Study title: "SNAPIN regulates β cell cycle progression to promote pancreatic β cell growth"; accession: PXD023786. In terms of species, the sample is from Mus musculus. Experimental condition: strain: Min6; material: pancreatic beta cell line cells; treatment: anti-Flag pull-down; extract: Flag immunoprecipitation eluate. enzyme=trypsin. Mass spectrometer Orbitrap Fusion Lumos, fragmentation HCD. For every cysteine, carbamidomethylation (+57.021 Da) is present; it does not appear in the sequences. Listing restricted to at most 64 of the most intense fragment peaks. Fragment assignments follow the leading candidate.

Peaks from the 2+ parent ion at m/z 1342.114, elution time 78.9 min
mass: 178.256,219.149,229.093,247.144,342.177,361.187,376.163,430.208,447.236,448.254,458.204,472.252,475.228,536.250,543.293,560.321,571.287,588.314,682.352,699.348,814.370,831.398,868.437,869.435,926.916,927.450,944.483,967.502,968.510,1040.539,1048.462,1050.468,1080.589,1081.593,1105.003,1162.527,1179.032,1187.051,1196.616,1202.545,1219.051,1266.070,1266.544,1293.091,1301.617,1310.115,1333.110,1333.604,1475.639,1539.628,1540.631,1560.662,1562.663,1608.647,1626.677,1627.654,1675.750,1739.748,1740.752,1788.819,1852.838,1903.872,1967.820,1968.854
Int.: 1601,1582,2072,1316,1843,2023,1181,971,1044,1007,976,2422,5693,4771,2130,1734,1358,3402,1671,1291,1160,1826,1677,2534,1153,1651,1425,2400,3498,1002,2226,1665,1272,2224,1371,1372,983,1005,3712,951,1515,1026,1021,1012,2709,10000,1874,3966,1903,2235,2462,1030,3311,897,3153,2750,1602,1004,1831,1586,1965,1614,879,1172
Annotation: y5 = 536.25 | y9 = 1050.47 | y11 = 1266.54 | y14 = 1539.63 | y15 = 1626.68 | y16 = 1739.75 | y17 = 1852.84 | y17 2+ = 926.92 | y20 2+ = 1048.46 | y21 2+ = 1105.00 | y23 2+ = 1219.05 | b2 = 247.14 | b3 = 361.19 | b4 = 475.23 | b5 = 588.31 | b8 = 831.40 | b9 = 944.48 | y5-CH4SO = 472.25 | y11-CH4SO = 1202.55 | y14-CH4SO = 1475.64 | y15-CH4SO = 1562.66 | y15-H2O = 1608.65 | y16-CH4SO = 1675.75 | y18-CH4SO = 1903.87 | y23-CH4SO 2+ = 1187.05 | b4-NH3 = 458.20 | b5-NH3 = 571.29 | b7-NH3 = 699.35 | b8-NH3 = 814.37 | b9-NH3 = 927.45 | b10-NH3 = 1040.54 | a2 = 219.15 | a4 = 447.24 | a5 = 560.32 | parent-CH4SO 2+ = 1310.12 | parent-H2O 2+ = 1333.11 | parent-NH3 2+ = 1333.60 | NN internal = 229.09 | NNI internal = 342.18 | FNN internal = 376.16 | y14 iso1 = 1540.63 | y16 iso1 = 1740.75
Candidate peptides:
#1 VFNNIGADLLSGSESENREDGM(+15.99)QGK (90%)
Modified residues: oxidation on M22; Intensity explained: 69%; Bonds covered: 11 of 24; Protein: SCY1-like protein 2 (Scyl2, Q8CFE4); Observed mass: 2682.213 Da; Residues whose order the peaks leave open: V1-F2, G6-D8, G12-E14, S15-E16, N17-D20, G21-K25